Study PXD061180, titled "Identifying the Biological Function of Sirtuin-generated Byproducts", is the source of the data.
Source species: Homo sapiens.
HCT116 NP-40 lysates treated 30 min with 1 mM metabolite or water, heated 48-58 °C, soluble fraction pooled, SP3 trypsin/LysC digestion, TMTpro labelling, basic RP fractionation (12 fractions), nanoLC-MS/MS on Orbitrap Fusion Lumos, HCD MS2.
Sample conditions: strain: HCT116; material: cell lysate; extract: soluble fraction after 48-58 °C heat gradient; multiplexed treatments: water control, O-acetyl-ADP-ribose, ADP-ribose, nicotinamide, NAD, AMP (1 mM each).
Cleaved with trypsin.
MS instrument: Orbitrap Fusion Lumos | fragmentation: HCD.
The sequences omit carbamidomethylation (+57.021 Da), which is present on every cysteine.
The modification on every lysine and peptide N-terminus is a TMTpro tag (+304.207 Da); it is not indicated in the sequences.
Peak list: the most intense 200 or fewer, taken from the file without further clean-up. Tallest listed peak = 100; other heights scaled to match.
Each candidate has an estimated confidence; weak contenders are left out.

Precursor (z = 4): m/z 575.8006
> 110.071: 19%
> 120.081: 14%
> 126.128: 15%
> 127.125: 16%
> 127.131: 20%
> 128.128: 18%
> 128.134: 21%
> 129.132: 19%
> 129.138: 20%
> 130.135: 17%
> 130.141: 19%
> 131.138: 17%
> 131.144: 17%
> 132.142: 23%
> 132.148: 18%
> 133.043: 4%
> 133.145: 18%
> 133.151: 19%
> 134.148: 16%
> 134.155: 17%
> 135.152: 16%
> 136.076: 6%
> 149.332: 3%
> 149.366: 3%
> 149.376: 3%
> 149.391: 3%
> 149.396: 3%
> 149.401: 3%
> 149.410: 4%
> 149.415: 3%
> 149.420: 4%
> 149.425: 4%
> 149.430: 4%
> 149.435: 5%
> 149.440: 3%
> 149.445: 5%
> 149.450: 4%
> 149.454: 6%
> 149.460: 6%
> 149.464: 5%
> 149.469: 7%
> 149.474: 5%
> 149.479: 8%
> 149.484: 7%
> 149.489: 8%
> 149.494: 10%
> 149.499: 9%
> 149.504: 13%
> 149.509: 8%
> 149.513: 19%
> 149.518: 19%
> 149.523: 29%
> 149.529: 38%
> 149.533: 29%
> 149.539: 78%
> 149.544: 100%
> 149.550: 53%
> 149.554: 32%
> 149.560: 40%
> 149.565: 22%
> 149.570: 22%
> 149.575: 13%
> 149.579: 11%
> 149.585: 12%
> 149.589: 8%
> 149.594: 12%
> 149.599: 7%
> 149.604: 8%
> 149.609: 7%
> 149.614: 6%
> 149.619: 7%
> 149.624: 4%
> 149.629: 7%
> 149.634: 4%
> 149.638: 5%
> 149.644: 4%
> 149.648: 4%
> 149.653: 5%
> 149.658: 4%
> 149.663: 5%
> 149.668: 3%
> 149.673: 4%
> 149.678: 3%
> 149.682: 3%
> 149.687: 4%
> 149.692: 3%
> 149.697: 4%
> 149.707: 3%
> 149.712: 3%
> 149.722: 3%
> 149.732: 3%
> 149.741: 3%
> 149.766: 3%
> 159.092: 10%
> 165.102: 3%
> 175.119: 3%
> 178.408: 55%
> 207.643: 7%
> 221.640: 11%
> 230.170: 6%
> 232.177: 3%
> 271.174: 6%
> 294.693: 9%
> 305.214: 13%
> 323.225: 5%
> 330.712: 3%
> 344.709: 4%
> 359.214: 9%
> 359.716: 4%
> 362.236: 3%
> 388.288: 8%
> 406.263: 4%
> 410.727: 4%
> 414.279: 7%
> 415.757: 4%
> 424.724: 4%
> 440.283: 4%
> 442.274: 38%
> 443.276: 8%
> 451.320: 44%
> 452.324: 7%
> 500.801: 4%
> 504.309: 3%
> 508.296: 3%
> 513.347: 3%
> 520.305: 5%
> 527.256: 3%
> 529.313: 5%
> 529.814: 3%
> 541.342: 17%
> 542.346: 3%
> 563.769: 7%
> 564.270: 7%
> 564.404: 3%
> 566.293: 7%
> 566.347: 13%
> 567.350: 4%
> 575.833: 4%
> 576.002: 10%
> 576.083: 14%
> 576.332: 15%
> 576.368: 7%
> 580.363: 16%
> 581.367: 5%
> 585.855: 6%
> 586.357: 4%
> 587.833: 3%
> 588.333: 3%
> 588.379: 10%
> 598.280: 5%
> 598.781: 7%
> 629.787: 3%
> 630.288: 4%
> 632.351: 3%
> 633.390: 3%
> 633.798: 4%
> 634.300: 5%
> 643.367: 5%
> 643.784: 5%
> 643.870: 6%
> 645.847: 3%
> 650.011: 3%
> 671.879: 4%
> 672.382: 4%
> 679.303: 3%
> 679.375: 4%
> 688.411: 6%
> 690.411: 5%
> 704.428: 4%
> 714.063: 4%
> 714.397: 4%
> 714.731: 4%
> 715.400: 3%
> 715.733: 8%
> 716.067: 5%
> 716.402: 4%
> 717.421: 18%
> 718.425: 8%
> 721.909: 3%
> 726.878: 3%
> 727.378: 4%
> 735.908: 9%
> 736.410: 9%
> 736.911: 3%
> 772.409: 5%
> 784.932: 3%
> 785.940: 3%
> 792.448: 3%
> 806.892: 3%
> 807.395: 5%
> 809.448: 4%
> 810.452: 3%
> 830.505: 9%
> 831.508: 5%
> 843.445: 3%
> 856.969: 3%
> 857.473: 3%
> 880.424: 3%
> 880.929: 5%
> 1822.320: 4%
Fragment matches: 451.320 (y1), 442.274 (b1), 132.142 (reporter ion), 128.134 (reporter ion), 127.131 (reporter ion), 129.138 (reporter ion), 110.071 (immonium H), 130.141 (reporter ion), 129.132 (reporter ion), 133.151 (reporter ion), 133.145 (reporter ion), 717.421 (y3), 128.128 (reporter ion), 132.148 (reporter ion), 130.135 (reporter ion), 131.144 (reporter ion), 131.138 (reporter ion), 134.155 (reporter ion), 541.342 (b2), 127.125 (reporter ion), 580.363 (y2), 134.148 (reporter ion), 135.152 (reporter ion), 126.128 (reporter ion), 120.081 (immonium F), 305.214 (cleaved tag), 221.640 (b1^2), 830.505 (y4), 359.214 (y3^2), 718.425 (y3 13C), 443.276 (b1 13C), 563.769 (b6^2), 414.279 (a1), 452.324 (y1 13C), 564.270 (b6^2 13C), 136.076 (immonium Y), 688.411 (b3), 271.174 (b2^2), 581.367 (y2 13C), 880.929 (y11^2 13C), 643.784 (b7^2), 831.508 (y4 13C), 807.395 (y10^2 13C), 133.043 (immonium C(cam)), 415.757 (y4^2), 727.378 (y9^2 13C), 424.724 (b4^2), 359.716 (y3^2 13C), 344.709 (b3^2), 806.892 (y10^2), 726.878 (y9^2), 587.833 (y7^2), 542.346 (b2 13C), 679.303 (b8^2), 513.347 (a2), 588.333 (y7^2 13C), 880.424 (y11^2)
Sequences that fit:
#1 HVFCYDCAILHEK, secure, 99%
Mods: only the fixed ones
Elemental formula: C91[13C]14H160N22[15N]4O27S2
Precursor error: -0.3 ppm
Organism: Homo sapiens
Stretches of unproven order: Y5-D6